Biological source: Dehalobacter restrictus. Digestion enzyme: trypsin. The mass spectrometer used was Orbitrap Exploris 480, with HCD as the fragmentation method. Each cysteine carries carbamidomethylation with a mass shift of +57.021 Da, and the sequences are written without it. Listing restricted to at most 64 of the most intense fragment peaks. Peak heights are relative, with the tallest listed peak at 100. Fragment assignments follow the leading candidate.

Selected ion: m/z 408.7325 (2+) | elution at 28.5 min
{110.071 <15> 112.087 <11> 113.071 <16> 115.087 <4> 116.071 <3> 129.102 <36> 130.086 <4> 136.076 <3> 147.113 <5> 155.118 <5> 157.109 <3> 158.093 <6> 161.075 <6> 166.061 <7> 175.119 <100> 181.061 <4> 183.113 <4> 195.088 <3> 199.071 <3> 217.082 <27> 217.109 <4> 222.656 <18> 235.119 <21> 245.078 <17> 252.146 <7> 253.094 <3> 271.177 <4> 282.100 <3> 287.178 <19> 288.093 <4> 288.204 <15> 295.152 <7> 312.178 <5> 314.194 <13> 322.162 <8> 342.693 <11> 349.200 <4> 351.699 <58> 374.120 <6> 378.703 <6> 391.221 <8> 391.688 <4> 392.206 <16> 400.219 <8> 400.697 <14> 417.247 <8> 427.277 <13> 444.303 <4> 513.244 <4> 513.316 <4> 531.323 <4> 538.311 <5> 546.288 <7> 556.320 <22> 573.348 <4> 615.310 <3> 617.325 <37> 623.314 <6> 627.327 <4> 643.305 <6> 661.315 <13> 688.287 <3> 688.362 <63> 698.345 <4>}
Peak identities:
m/z 175.119: y(1) +R
m/z 288.204: y(2) +L
m/z 417.247: y(3) +E
m/z 546.288: y(4) +E
m/z 617.325: y(5) +A
m/z 688.362: y(6) +A
m/z 271.177: b(3) +KAA
m/z 400.219: b(4) +E
m/z 157.109: y(1)-H2O
m/z 158.093: y(1)-NH3
m/z 183.113: b(2)-NH3
m/z 112.087: imm(R-NH3)
Best hit: KAAEELR
Certainty: secure, 99%
Modified residues: none; Theoretical neutral mass: 815.4501 Da; Precursor mass error: +0.4 ppm; Explained intensity: 35%; Bonds covered: 6 of 6; Source protein: Chaperone protein DnaK (dnaK, A0A857DFR9); Residues: 538-544; Neutral mass: 815.450 Da